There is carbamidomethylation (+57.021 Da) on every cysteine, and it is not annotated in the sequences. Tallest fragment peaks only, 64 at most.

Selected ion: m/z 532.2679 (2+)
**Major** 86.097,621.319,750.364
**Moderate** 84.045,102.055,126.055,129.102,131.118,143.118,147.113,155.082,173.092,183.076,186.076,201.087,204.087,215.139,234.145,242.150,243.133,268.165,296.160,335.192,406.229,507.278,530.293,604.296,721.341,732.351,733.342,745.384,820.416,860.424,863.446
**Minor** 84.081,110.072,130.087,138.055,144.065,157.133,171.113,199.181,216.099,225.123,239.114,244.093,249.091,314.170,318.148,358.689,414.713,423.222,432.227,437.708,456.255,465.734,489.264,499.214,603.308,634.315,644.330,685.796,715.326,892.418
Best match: EALENTATSK - confident, 99%
Modifications: none
Calculated monoisotopic mass: 1062.5193 Da
Precursor error: +1.8 ppm
Explained intensity: 70%
From protein: Enoyl-[acyl-carrier-protein] reductase, mitochondrial (NEZAVI_LOCUS14956, A0A9P0MYJ9)
Residues: 345-354
Neutral mass: 1062.521 Da
Residues whose order the peaks leave open: E1-A2
Peak identities: y1 at 147.11, y2 at 234.15, y3 at 335.19, y4 at 406.23, y5 at 507.28, y6 at 621.32, y7 at 750.36, y8 at 863.45, y8^2+ at 432.23, b2 at 201.09, b3 at 314.17, y1-18 at 129.10, y1-17 at 130.09, y5-18 at 489.26, y6-18 at 603.31, y6-17 at 604.30, y7-18 at 732.35, y7-17 at 733.34, y8-18^2+ at 423.22, b2-18 at 183.08, b3-18 at 296.16, a1 at 102.06, a2 at 173.09, int(LE-28) at 215.14, int(NT) at 216.10, int(LE-18) at 225.12, int(LE) at 243.13, int(EN) at 244.09, imm(E-18) at 84.05, imm(K-17) at 84.08, imm(L/I) at 86.10

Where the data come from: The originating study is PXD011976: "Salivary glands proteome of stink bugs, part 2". Sample: Nezara viridula. Salivary glands from four mature females dissected, crushed and sonicated in extraction buffer; reduced, alkylated, cleaned up with a 2D Clean-Up Kit, digested in solution with trypsin; LC-MS/MS on Q Exactive Plus, positive ion mode. Sample details: material: salivary glands; sex and stage: mature female; extract: soluble protein extract, trypsin digest. The protease used was trypsin. Instrument: Q Exactive Plus.